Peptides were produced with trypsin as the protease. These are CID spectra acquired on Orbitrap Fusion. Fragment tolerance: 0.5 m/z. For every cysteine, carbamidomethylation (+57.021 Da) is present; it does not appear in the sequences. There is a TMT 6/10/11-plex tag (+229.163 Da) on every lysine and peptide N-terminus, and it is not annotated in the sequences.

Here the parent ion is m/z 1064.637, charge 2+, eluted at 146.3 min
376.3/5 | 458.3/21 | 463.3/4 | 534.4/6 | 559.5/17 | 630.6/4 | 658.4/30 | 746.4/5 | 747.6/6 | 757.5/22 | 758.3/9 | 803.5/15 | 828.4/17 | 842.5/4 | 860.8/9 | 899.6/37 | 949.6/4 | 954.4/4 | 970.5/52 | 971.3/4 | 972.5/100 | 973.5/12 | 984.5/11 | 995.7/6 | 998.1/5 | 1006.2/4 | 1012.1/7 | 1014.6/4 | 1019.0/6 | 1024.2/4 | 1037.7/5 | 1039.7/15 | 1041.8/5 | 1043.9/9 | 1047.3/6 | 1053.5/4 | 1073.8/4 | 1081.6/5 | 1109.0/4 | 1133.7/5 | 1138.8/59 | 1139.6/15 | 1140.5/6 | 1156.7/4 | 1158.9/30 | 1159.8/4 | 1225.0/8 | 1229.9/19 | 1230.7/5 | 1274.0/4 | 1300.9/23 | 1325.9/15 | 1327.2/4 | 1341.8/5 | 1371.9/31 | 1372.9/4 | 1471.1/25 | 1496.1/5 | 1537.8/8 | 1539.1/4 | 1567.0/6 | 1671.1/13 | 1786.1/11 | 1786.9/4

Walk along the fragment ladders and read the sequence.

A precursor at m/z 1064.637 with charge 2+ means a neutral mass of 2127.259 Da.

y series, read from the C-terminus, beginning at water plus a proton (19.018):
y1 376.3: +357.3 = K(+229.16)
y2 463.3: +87.0 = S
y3 534.4: +71.1 = A
y5 746.4: +212.0 = maybe D + P, or L/I + V; order not shown
y7 972.5: +226.1 = maybe E + P, or L/I + L/I; order not shown
y ion 1158.9: +186.4 = maybe W, or A + D, or E + G, or S + V; order not shown
y ion 1229.9: +71.0 = A
y ion 1300.9: +71.0 = A
y ion 1371.9: +71.0 = A
y ion 1471.1: +99.2 = V
y ion 1671.1: +200.0 = maybe A + E, or L/I + S, or T + V; order not shown
y ion 1786.1: +115.0 = D
Intact peptide (MH+) less the final y ion: 342.2 = L/I with the terminal +229.16

b series from the N-terminal end, starting value H+ (1.007):
b2 458.3: +457.3 = maybe D + L/I, or E + V, or M + P, or N + N, after taking off the terminal +229.16; order not shown
b3 559.5: +101.2 = T
b4 658.4: +98.9 = V
b5 757.5: +99.1 = V
b6 828.4: +70.9 = A
b7 899.6: +71.2 = A
b8 970.5: +70.9 = A
b ion 1156.7: +186.2 = maybe W, or A + D, or E + G, or S + V; order not shown
b ion 1496.1: +339.4 = a gap of unknown composition

Between the cleavages of b 1496.1 and y 746.4, by the precursor mass: 113.2 = L/I
Between the cleavages of b 1496.1 and y 534.4, by the precursor mass: 98.8 = V

The steps fix LDTVVAAA<gap 186.2><gap 226.1>LVASK, where a mass stands for residues that they leave open. Any L could be I.

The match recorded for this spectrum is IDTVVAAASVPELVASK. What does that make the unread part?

- SV: calculated 186.100, observed 186.2
- PE: calculated 226.095, observed 226.1
Its calculated mass is 2127.256 Da, and the precursor gives 2127.259.

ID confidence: 99%
Interpreted peaks:
y7	972.5
b10-H2O	1138.8
b8	970.5
b7	899.6
y12	1371.9
y9	1158.9
b4	658.4
y13	1471.1
y11	1300.9
b5	757.5
b2	458.3
y10	1229.9
b6	828.4
b3	559.5
b9-H2O	1039.7
b10-H2O isotope	1139.6
y15	1671.1
y7 isotope	973.5
y16	1786.1
y3	534.4
a14	1567.0
b13	1496.1
y1	376.3
y5	746.4
y2	463.3
y12 isotope	1372.9
a4	630.6
y9 isotope	1159.8
y16 isotope	1786.9
b10	1156.7